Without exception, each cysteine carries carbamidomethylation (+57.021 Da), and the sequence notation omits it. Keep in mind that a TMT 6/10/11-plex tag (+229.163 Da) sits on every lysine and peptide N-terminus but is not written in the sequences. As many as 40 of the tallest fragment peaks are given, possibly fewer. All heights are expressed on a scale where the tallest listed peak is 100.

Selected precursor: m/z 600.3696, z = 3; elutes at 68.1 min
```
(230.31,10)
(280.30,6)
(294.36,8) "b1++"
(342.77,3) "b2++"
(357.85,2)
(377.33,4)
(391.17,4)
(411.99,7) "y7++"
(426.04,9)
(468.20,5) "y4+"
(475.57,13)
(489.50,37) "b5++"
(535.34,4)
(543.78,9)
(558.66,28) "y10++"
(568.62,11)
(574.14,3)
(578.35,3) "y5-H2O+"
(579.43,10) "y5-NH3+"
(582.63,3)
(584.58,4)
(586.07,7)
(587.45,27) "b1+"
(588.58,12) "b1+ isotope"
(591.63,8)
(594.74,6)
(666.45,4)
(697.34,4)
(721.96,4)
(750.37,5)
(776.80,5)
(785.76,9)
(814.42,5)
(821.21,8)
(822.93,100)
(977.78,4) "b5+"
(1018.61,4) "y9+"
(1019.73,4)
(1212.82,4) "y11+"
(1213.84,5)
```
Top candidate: KPPPVPEQPPVR
Estimated probability: 90%
Modified residues: only the fixed ones
Molecular formula: C78[13C]8H141N19[15N]2O20
Backbone bonds with an ion: 5 of 11
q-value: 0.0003
Organism: Paratrimastix pyriformis

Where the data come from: The sample was sourced from Paratrimastix pyriformis. Experimental condition: material: cells; tmt channels: differential centrifugation subcellular fractions (LOPIT). The peptides come from proteins digested with trypsin. MS2 spectra: CID, acquired on Orbitrap Fusion. The fragment scans are low resolution (about ±0.5 m/z).